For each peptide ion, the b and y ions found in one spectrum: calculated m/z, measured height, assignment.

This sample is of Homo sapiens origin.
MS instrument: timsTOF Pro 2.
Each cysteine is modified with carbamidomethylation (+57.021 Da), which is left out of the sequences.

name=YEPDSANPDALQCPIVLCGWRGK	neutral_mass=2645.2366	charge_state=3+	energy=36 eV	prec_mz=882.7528
M/Z | rel. int. | label
---: | ---: | ---:
293.113 | 582 | b2
360.235 | 306 | y3
382.187 | 215 | y6^2
546.315 | 270 | y4
592.225 | 241 | b5
593.332 | 426 | y10^2
603.336 | 358 | y5
663.262 | 491 | b6
673.347 | 713 | y11^2
737.376 | 403 | y12^2
763.367 | 322 | y6
777.305 | 423 | b7
793.918 | 348 | y13^2
829.437 | 68 | y14^2
876.451 | 62 | y7
935.477 | 999 | y16^2
989.385 | 325 | b9
992.498 | 644 | y17^2
1028.017 | 325 | y18^2
1060.422 | 146 | b10
1071.533 | 332 | y19^2
1088.603 | 277 | y9
1129.046 | 283 | y20^2
1173.506 | 277 | b11
1177.573 | 944 | y21^2
1185.656 | 231 | y10
1301.564 | 153 | b12
1345.687 | 166 | y11

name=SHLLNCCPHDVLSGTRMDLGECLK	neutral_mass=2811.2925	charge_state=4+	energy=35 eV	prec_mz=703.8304
M/Z | rel. int. | label
---: | ---: | ---:
225.098 | 999 | b2
338.182 | 331 | b3
360.191 | 431 | y6^2
363.174 | 843 | b6^2
420.228 | 406 | y3
451.266 | 518 | b4
565.309 | 293 | b5
606.292 | 331 | y5
617.758 | 468 | b10^2
667.292 | 899 | b11^2
683.826 | 599 | y12^2
719.376 | 468 | y6
723.834 | 718 | b12^2
725.340 | 549 | b6
740.368 | 556 | y13^2
789.903 | 737 | y14^2
846.385 | 580 | b15^2
847.416 | 493 | y15^2
885.371 | 418 | b7
915.945 | 693 | y16^2
964.472 | 549 | y17^2
965.443 | 899 | y8
1044.487 | 425 | y18^2
1124.503 | 849 | y19^2
1181.524 | 56 | y20^2
1366.645 | 256 | y12

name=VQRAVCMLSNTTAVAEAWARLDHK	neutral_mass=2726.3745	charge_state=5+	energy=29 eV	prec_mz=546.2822
M/Z | rel. int. | label
---: | ---: | ---:
284.172 | 163 | y2
357.689 | 248 | b6^2
384.235 | 237 | b3
399.199 | 50 | y3
423.210 | 146 | b7^2
455.272 | 166 | b4
463.254 | 16 | y7^2
479.752 | 388 | b8^2
498.772 | 194 | y8^2
512.283 | 164 | y4
523.268 | 306 | b9^2
554.341 | 383 | b5
563.294 | 335 | y9^2
580.289 | 124 | b10^2
598.812 | 743 | y10^2
630.813 | 147 | b11^2
648.346 | 532 | y11^2
668.384 | 123 | y5
681.337 | 200 | b12^2
683.865 | 999 | y12^2
714.372 | 171 | b6
734.389 | 203 | y13^2
739.421 | 199 | y6
784.913 | 146 | y14^2
841.934 | 222 | y15^2
845.412 | 121 | b7
885.450 | 51 | y16^2
925.500 | 213 | y7
958.496 | 127 | b8
996.537 | 226 | y8
1007.512 | 206 | y18^2
1045.528 | 127 | b9
1108.557 | 62 | b20^2
1125.580 | 206 | y9
1159.571 | 160 | b10
1196.617 | 149 | y10
1295.686 | 36 | y11
1366.723 | 73 | y12

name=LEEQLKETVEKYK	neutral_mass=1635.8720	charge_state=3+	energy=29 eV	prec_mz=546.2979
M/Z | rel. int. | label
---: | ---: | ---:
243.134 | 59 | b2
310.176 | 64 | y2
372.177 | 168 | b3
384.219 | 57 | y6^2
435.732 | 56 | b7^2
438.271 | 168 | y3
448.740 | 74 | y7^2
486.256 | 91 | b8^2
500.235 | 83 | b4
512.787 | 152 | y8^2
535.790 | 96 | b9^2
567.314 | 149 | y4
569.329 | 235 | y9^2
600.311 | 94 | b10^2
613.319 | 109 | b5
633.359 | 164 | y10^2
666.382 | 142 | y5
697.880 | 571 | y11^2
741.414 | 48 | b6
745.891 | 90 | b12^2
762.401 | 999 | y12^2
767.430 | 175 | y6
870.457 | 115 | b7
896.472 | 82 | y7
971.504 | 25 | b8
1024.567 | 73 | y8
1070.573 | 61 | b9
1137.651 | 122 | y9
1265.710 | 24 | y10

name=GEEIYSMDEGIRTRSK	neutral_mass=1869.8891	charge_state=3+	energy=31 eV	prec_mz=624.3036
M/Z | rel. int. | label
---: | ---: | ---:
187.071 | 159 | b2
316.114 | 149 | b3
429.198 | 74 | b4
473.775 | 107 | y8^2
531.289 | 189 | y9^2
592.261 | 165 | b5
596.809 | 170 | y10^2
640.325 | 655 | y11^2
721.856 | 999 | y12^2
778.398 | 225 | y13^2
842.920 | 411 | y14^2